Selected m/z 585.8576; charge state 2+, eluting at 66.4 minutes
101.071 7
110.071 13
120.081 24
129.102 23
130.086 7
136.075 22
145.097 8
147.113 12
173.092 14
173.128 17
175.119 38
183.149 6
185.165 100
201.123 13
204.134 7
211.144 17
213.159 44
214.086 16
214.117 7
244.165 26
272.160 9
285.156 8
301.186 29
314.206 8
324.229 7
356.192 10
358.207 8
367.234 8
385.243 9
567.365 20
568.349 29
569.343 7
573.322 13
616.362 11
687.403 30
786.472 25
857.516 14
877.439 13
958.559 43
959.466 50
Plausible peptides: {"LVTAVATATVPK": "near certain"}
PTMs: none
Formula: C53H95N13O16
Calculated monoisotopic mass: 1169.7020 Da
Precursor error: -1.1 ppm
Share of listed intensity explained: 55%
Backbone bonds with an ion: 7 of 11
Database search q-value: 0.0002
Matched peaks:
147.113 y1 +K
244.165 y2 +P
616.362 y6
687.403 y7 +A
786.472 y8 +V
857.516 y9 +A
958.559 y10 +T
213.159 b2 +LV
314.206 b3 +T
385.243 b4 +A
129.102 y1-H2O
130.086 y1-NH3
367.234 b4-H2O
185.165 a2
145.097 TA-CO internal
173.092 TA internal
173.128 VT-CO internal
201.123 VT internal
272.160 VTA internal

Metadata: The sample was digested using trypsin. Precursors were fragmented using HCD; instrument: Orbitrap Exploris 480.